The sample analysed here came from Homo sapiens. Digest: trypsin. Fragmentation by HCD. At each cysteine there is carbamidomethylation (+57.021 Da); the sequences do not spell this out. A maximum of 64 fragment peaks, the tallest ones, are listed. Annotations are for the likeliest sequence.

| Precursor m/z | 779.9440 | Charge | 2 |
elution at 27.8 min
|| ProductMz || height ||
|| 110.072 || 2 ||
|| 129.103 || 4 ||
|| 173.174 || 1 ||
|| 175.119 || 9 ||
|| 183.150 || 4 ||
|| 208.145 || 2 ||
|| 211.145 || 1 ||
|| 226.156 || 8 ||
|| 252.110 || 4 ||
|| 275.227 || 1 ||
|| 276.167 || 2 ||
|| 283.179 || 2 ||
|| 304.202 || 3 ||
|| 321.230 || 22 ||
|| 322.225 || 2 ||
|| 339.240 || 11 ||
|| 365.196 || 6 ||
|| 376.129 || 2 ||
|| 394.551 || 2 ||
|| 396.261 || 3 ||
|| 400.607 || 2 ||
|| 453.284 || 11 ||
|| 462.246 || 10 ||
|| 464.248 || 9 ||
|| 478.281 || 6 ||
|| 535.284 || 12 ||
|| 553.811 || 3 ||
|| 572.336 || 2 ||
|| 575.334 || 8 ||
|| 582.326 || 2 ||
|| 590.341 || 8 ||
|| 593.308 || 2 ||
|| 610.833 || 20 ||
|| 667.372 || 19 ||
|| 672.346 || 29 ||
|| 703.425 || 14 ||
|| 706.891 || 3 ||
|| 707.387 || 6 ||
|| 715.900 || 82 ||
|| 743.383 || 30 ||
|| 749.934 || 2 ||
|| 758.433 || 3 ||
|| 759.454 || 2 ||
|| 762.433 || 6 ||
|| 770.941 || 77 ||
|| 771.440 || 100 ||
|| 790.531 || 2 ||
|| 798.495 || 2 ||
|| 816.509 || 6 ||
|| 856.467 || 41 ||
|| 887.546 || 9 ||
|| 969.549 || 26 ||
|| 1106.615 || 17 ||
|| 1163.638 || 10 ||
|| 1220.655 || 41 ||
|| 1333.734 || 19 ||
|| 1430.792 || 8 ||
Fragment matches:
  110.07 immonium H
  175.12 y1
  183.15 internal-PI-CO
  208.15 b2-H2O
  211.15 internal-PI
  226.16 b2
  252.11 internal-GGH
  276.17 y2
  321.23 b3-H2O
  339.24 b3
  365.20 internal-IGGH
  396.26 b4
  453.28 b5
  462.25 internal-PIGGH
  464.25 y4
  535.28 y5
  553.81 y10^2+
  572.34 b6-H2O
  575.33 internal-PIGGHI
  582.33 y11^2+
  590.34 b6
  610.83 y12^2+
  667.37 y13^2+
  672.35 y6
  703.43 b7
  706.89 y14-H2O^2+
  707.39 y14-NH3^2+
  715.90 y14^2+
  743.38 y7
  770.94 parent-H2O^2+
  771.44 parent-NH3^2+
  798.50 b8-H2O
  816.51 b8
  856.47 y8
  887.55 b9
  969.55 y9
  1106.62 y10
  1163.64 y11
  1220.66 y12
  1333.73 y13
  1430.79 y14
Ranked matches:
1. KPIGGHILAHASTTR - 0.99
Modifications: none | Theoretical neutral mass: 1557.8740 Da | Bonds covered: 13 of 14 | Species: Homo sapiens